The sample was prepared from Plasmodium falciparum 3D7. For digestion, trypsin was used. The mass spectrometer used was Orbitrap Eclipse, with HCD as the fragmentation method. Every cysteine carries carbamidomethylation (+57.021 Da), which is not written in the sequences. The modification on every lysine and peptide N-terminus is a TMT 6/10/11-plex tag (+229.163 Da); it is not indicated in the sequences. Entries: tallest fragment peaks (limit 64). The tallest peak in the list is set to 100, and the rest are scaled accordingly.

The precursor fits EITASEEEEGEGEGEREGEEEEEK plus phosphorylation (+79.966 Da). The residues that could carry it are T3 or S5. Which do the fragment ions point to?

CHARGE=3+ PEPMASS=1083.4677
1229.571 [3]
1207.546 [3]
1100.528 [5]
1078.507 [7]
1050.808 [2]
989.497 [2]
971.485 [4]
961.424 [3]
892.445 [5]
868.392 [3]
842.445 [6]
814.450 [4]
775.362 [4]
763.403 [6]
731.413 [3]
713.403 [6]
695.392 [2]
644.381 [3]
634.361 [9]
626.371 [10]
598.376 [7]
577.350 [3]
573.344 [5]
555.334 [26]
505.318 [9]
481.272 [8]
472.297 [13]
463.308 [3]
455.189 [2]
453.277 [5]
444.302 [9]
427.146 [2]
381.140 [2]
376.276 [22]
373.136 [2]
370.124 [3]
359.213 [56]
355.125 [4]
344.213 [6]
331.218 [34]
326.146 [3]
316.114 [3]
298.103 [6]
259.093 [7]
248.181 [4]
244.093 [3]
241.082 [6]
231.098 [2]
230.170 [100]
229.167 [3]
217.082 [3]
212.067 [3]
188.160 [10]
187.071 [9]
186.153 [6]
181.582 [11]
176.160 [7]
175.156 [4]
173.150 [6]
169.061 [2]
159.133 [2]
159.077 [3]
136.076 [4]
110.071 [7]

b3 at 573.344 and b4 at 644.381 can be matched with the modification on S5, but not with it on T3. The position is S5, as in EITAS[Phospho]EEEEGEGEGEREGEEEEEK.

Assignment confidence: 0.99
Fragment ions:
376.276,y1 +K
505.318,y2 +E
634.361,y3 +E
763.403,y4 +E
892.445,y5 +E
1078.507,y7 +GE
1207.546,y8 +E
775.362,y11²⁺ +GER
868.392,y13²⁺ +GE
961.424,y15²⁺ +GE
359.213,b1 +E
472.297,b2 +I
573.344,b3 +T
644.381,b4 +A
555.334,b3-H2O
626.371,b4-H2O
713.403,b5-H3PO4
842.445,b6-H3PO4
971.485,b7-H3PO4
1100.528,b8-H3PO4
1229.571,b9-H3PO4
331.218,a1
444.302,a2
1050.808,parent-H3PO4³⁺
159.077,internal EG-CO
169.061,internal EG-H2O
187.071,internal EG
231.098,internal EE-CO
241.082,internal EE-H2O
244.093,internal GEG
259.093,internal EE
298.103,internal EEG-H2O
316.114,internal EEG
373.136,internal EGEG
230.170,cleaved tag